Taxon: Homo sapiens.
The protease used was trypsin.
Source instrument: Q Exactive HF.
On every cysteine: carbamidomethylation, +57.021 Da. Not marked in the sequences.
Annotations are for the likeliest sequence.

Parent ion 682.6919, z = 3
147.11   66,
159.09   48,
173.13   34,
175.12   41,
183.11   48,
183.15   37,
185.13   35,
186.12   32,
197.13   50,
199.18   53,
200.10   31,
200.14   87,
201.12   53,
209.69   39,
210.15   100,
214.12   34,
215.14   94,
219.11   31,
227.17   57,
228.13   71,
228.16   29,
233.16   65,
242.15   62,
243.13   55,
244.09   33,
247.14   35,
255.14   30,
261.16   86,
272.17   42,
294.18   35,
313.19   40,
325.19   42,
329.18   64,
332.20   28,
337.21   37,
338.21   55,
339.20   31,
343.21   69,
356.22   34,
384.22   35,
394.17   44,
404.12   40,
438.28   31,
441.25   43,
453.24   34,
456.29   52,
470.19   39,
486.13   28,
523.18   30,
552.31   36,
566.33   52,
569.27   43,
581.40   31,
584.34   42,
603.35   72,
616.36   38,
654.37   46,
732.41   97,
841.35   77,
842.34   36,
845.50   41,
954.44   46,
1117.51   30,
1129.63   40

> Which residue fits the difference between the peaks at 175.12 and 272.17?
Subtraction gives 97.05, which matches the residue mass of proline (P) (97.05).

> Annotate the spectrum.
732.41,y6
603.35,y5
343.21,y3
456.29,y4
272.17,y2
845.50,y7
175.12,y1
1129.63,y10
244.09,b3
255.14,y2-NH3

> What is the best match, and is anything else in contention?
GDADVFVNVGNLLEFLAPR [0.99]

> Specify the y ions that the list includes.
y1, y2, y3, y4, y5, y6, y7 and y10.